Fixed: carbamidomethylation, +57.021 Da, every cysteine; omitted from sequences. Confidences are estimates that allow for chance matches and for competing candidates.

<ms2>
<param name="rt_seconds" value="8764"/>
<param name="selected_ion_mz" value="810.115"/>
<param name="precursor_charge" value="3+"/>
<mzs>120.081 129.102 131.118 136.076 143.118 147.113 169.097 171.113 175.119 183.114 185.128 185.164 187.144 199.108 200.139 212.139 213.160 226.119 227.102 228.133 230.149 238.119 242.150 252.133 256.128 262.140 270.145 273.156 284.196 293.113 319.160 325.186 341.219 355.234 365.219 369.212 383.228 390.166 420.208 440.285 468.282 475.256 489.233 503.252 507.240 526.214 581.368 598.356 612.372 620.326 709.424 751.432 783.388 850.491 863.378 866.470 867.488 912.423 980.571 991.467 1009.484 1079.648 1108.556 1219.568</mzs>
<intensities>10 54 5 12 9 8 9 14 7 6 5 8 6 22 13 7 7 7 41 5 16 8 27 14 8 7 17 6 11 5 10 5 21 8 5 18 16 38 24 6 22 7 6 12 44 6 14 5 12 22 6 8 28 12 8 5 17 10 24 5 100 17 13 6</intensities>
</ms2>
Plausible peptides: {"TKPATLPTGLVIQVPEYLSTGDK": "99%"}
Backbone bonds with an ion: 16 of 22
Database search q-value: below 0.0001
Source protein: Elongation factor P-like protein (PMI0835, B4ETA2)
Protein positions: 153-175
Precursor neutral mass: 2427.323 Da
Residues whose order the peaks leave open: T1-K2, P3-L6, T8-G9, I12-Q13
Peaks accounted for: 147.11 -> y1, 262.14 -> y2, 319.16 -> y3, 420.21 -> y4, 507.24 -> y5, 620.33 -> y6, 783.39 -> y7, 912.42 -> y8, 1009.48 -> y9, 1108.56 -> y10, 230.15 -> b2, 612.37 -> b6, 709.42 -> b7, 867.49 -> b9, 980.57 -> b10, 1079.65 -> b11, 129.10 -> y1-H2O, 489.23 -> y5-H2O, 991.47 -> y9-H2O, 212.14 -> b2-H2O, 143.12 -> GL-CO internal, 169.10 -> PA internal, 171.11 -> GL internal, 185.16 -> LV-CO internal, 199.11 -> PT internal, 200.14 -> QV-CO internal, 213.16 -> LV internal, 227.10 -> PE internal, 228.13 -> QV internal, 238.12 -> PTG-H2O internal, 242.15 -> IQ internal, 252.13 -> PAT-H2O internal, 256.13 -> PTG internal, 270.15 -> PAT internal, 293.11 -> EY internal, 325.19 -> QVP internal, 341.22 -> VIQ internal, 369.21 -> LPTG internal, 383.23 -> PATL internal, 390.17 -> PEY internal, 440.29 -> VIQV internal, 468.28 -> PTGLV internal, 503.25 -> PEYL internal, 581.37 -> PTGLVI internal, 136.08 -> imm(Y)

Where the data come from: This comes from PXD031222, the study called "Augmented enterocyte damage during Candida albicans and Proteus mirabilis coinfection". The study covers Candida albicans and Proteus mirabilis HI4320. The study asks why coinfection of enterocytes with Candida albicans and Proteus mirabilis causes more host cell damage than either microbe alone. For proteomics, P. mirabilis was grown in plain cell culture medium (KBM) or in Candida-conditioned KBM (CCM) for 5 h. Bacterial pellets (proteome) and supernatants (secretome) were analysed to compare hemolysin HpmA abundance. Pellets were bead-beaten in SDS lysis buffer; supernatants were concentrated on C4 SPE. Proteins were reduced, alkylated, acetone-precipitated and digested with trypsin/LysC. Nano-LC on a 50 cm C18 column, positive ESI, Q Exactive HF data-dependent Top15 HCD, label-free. Experimental condition: strain: HI4320; medium: KBM cell culture medium; treatment: none (unconditioned medium); time: 5 h. The digestion used trypsin. For these measurements the instrument was Q Exactive HF.